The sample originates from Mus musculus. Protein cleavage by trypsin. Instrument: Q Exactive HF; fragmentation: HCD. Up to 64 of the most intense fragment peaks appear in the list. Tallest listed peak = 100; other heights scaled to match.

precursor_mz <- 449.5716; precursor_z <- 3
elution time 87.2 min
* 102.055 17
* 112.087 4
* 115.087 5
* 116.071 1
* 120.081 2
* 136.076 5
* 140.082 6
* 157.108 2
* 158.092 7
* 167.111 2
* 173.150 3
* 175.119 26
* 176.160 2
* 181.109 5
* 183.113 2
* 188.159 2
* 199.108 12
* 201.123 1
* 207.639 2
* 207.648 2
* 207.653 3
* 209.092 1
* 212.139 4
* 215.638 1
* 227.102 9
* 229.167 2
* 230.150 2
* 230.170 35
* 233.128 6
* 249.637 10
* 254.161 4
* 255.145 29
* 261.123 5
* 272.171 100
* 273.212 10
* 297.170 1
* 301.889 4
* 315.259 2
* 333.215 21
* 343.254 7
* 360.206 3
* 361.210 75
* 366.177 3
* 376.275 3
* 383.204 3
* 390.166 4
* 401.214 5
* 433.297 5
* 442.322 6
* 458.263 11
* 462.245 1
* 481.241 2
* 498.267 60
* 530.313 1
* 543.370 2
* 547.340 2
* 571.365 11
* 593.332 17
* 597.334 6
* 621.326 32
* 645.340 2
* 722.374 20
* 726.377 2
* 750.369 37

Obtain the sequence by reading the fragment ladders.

The precursor ion at m/z 449.5716 carries charge 3+, so its neutral mass is 1345.693 Da.

With water plus a proton (19.018) as the starting point, the y ladder from the C-terminus reads:
y1 175.119: +156.101 = R
y2 272.171: +97.052 = P
y3 401.214: +129.043 = E
y4 498.267: +97.053 = P
y5 597.334: +99.067 = V
y6 726.377: +129.043 = E
Step from the final y ion to the whole peptide (MH+): 620.32 = unidentified residues

b fragments, read from the N-terminus, starting with one proton (1.007):
b1 361.210: +360.203 = M with the terminal +229.16
b2 458.263: +97.053 = P
b3 621.326: +163.063 = Y
b4 750.369: +129.043 = E

The match is the peptide (+229.16)-MPYEVPEPR. Its calculated mass is 1345.690 Da.

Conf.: secure, 99%
Assigned peaks: 102.055: imm. E, 112.087: imm. R-NH3, 136.076: imm. Y, 157.108: y1-H2O, 158.092: y1-NH3, 175.119: y1, 199.108: internal PE-CO, 209.092: internal PE-H2O, 227.102: internal PE, 230.170: cleaved tag, 233.128: internal PY-CO, 249.637: y4^2, 254.161: y2-H2O, 255.145: y2-NH3, 261.123: internal PY, 272.171: y2, 333.215: a1, 361.210: b1, 383.204: y3-H2O, 390.166: internal PYE, 401.214: y3, 458.263: b2, 481.241: y4-NH3, 498.267: y4, 593.332: a3, 597.334: y5, 621.326: b3, 722.374: a4, 726.377: y6, 750.369: b4